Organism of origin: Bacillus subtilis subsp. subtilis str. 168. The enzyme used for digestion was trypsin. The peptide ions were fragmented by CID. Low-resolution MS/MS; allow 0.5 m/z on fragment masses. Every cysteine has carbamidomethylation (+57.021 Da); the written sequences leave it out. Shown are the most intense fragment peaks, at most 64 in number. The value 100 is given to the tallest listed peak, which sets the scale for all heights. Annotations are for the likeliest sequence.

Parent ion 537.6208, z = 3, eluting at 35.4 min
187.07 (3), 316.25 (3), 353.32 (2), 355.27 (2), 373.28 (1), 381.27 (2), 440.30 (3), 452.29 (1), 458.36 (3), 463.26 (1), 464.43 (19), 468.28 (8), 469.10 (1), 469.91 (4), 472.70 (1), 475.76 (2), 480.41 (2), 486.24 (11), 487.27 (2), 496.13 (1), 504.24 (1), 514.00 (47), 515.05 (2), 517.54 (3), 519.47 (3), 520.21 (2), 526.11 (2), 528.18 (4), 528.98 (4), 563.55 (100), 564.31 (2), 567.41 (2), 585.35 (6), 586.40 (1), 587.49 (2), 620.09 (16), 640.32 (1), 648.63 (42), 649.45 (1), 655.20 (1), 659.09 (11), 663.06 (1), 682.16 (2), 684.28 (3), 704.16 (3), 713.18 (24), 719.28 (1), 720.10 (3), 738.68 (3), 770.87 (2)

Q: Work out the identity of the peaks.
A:
b2	187.07
b3	316.25
y8^2+	464.43
b5-H2O	468.28
b5-H2O M+1	469.10
b5	486.24
b5 M+1	487.27
y9^2+	514.00
y10^2+	563.55
b6	585.35
b6 M+1	586.40
y11^2+	620.09
y12^2+	648.63
b7	684.28
y13^2+	713.18

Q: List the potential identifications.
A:
1) ADEGLVVPVVRDADR, probability 0.99

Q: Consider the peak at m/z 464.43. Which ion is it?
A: What appears at m/z 464.43 is y8^2+, namely the last 8 residues (PVVRDADR), charge 2+.

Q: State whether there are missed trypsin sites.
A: The sequence shows 1: after R11.

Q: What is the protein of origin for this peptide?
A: Dihydrolipoyllysine-residue succinyltransferase component of 2-oxoglutarate dehydrogenase complex (odhB, P16263), residues 286 to 300.

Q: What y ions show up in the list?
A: y8, y9, y10, y11, y12 and y13.